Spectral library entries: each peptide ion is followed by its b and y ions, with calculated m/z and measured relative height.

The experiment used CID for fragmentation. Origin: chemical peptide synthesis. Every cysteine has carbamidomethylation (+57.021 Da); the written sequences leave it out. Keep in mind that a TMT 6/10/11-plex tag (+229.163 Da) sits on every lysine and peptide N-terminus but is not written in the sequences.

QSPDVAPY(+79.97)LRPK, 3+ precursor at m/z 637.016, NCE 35
    237.168 -> 1 (y2^2)
    315.218 -> 3 (y3^2)
    358.229 -> 18 (b1)
    371.760 -> 3 (y4^2)
    376.276 -> 15 (y1)
    445.261 -> 19 (b2)
    473.328 -> 34 (y2)
    493.275 -> 4 (y5^2)
    542.314 -> 93 (b3)
    577.320 -> 65 (y7^2)
    626.854 -> 100 (y8^2)
    629.430 -> 2 (y3)
    657.341 -> 88 (b4)
    684.368 -> 18 (y9^2)
    718.860 -> 24 (b10^2)
    732.894 -> 33 (y10^2)
    742.514 -> 2 (y4)
    756.409 -> 25 (b5)
    767.387 -> 8 (b11^2)
    776.410 -> 24 (y11^2)
    827.446 -> 63 (b6)
    985.543 -> 7 (y5)
    1082.596 -> 18 (y6)
    1153.633 -> 4 (y7)
    1252.702 -> 1 (y8)

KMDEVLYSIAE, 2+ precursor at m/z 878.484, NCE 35
    531.307 -> 16 (b5^2)
    587.428 -> 43 (b1)
    669.381 -> 45 (b7^2)
    712.897 -> 62 (b8^2)
    769.439 -> 36 (b9^2)
    804.957 -> 100 (b10^2)
    833.496 -> 19 (b3)
    962.538 -> 3 (b4)
    1061.607 -> 10 (b5)
    1174.691 -> 14 (b6)
    1337.754 -> 7 (b7)
    1424.786 -> 3 (b8)

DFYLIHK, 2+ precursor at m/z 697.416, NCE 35
    345.197 -> 35 (b1)
    376.276 -> 57 (y1)
    451.787 -> 1 (y5^2)
    492.266 -> 25 (b2)
    509.782 -> 1 (b6^2)
    513.335 -> 100 (y2)
    525.321 -> 7 (y6^2)
    626.419 -> 51 (y3)
    655.329 -> 54 (b3)
    739.503 -> 34 (y4)
    768.413 -> 87 (b4)
    881.497 -> 84 (b5)
    902.566 -> 26 (y5)
    1018.556 -> 32 (b6)
    1049.635 -> 29 (y6)

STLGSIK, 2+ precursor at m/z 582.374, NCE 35
    317.202 -> 29 (b1)
    376.276 -> 77 (y1)
    418.250 -> 39 (b2)
    489.360 -> 27 (y2)
    531.334 -> 56 (b3)
    576.392 -> 26 (y3)
    588.355 -> 13 (b4)
    633.413 -> 100 (y4)
    675.387 -> 38 (b5)
    746.497 -> 49 (y5)
    788.472 -> 32 (b6)
    847.545 -> 52 (y6)

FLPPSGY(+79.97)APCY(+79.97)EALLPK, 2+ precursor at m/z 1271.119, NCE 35
    376.276 -> 12 (y1)
    377.239 -> 14 (b1)
    473.328 -> 100 (y2)
    490.323 -> 75 (b2)
    586.413 -> 20 (y3)
    587.375 -> 10 (b3)
    684.428 -> 2 (b4)
    699.497 -> 7 (y4)
    735.867 -> 3 (y10^2)
    770.534 -> 7 (y5)
    771.460 -> 14 (b5)
    828.482 -> 6 (b6)
    857.382 -> 2 (y11^2)
    885.892 -> 1 (y12^2)
    899.576 -> 5 (y6)
    929.408 -> 6 (y13^2)
    977.935 -> 5 (y14^2)
    1026.461 -> 19 (y15^2)
    1071.511 -> 11 (b7)
    1083.003 -> 6 (y16^2)
    1142.606 -> 30 (y7)
    1239.601 -> 32 (b9)
    1302.637 -> 4 (y8)
    1399.689 -> 23 (y9)
    1470.727 -> 10 (y10)
    1642.661 -> 3 (b11)
    1713.756 -> 3 (y11)
    1770.778 -> 2 (y12)
    1771.704 -> 7 (b12)
    1842.741 -> 4 (b13)
    1857.810 -> 10 (y13)
    1954.862 -> 24 (y14)
    1955.825 -> 24 (b14)